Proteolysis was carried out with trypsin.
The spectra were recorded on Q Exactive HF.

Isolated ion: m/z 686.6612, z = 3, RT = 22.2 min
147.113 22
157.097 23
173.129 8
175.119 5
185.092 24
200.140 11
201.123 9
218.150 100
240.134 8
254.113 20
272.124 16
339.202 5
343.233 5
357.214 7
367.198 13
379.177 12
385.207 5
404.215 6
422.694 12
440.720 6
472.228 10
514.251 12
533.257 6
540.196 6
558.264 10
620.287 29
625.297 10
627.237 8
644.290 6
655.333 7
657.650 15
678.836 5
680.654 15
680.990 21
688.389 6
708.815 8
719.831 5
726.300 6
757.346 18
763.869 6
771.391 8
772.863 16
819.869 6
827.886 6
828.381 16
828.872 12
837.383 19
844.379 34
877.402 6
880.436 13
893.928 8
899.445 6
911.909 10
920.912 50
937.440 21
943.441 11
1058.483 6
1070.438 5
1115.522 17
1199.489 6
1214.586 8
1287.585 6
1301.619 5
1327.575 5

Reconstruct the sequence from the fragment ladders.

With a charge of 3+, the precursor at m/z 686.6612 amounts to 2056.962 Da as a neutral molecule.

Reading from the C-terminal end, the y series starts at water plus a proton (19.018):
y1 147.113: +128.095 = K
y2 218.150: +71.037 = A
y? 404.215: +186.065 = possibly W, or A + D, or E + G (order not shown)
y? 533.257: +129.042 = E
y? 620.287: +87.030 = S
y? 757.346: +137.059 = H
y? 844.379: +87.033 = S
y? 943.441: +99.062 = V
y? 1058.483: +115.042 = D
y? 1287.585: +229.102 = possibly Q + T (order not shown)
Whole peptide (MH+) minus the last y ion: 770.38 = an unassigned stretch

Start at 1.007 (a proton) and follow the b series from the N-terminus:
b2 185.092: +184.085 = possibly P + S (order not shown)
b3 272.124: +87.032 = S
b4 385.207: +113.083 = L/I
b5 514.251: +129.044 = E
b7 771.391: +257.140 = possibly E + K, or R + T (order not shown)
b? 899.445: +128.054 = possibly Q, or A + G (order not shown)
b? 1115.522: +216.077 = possibly D + T, or E + S (order not shown)
b? 1214.586: +99.064 = V
b? 1301.619: +87.033 = S

From b 899.445, y 1058.483 and the neutral mass: 101.05 = T

From these steps alone: [gap 184.085]SLE[gap 257.140][gap 128.054]TDVSHSE[gap 186.065]AK. Each L may be isoleucine.

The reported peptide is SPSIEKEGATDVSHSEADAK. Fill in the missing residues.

SP accounts for the 184.085 gap (calc. 184.085).
KE accounts for the 257.140 gap (calc. 257.138).
GA accounts for the 128.054 gap (calc. 128.059).
AD accounts for the 186.065 gap (calc. 186.064).
Total: 2056.955 Da calculated, 2056.962 Da from the precursor.

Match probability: 99%
Annotation:
147.113: y1
157.097: a2
185.092: b2
200.140: y2-H2O
201.123: y2-NH3
218.150: y2
254.113: b3-H2O
272.124: b3
357.214: a4
367.198: b4-H2O
379.177: y7^2
385.207: b4
404.215: y4
422.694: y8^2
472.228: y9^2
514.251: b5
533.257: y5
558.264: b11^2
620.287: y6
625.297: y18^3
644.290: y13^2
657.650: y19^3
680.654: precursor-H2O^3
680.990: precursor-NH3^3
708.815: y14^2
757.346: y7
771.391: b7
772.863: y15^2
827.886: b16^2
828.381: y16-H2O^2
828.872: y16-NH3^2
837.383: y16^2
844.379: y8
893.928: y17^2
899.445: b9
911.909: b18-H2O^2
920.912: b18^2
937.440: y18^2
943.441: y9
1058.483: y10
1115.522: b11
1214.586: b12
1287.585: y13
1301.619: b13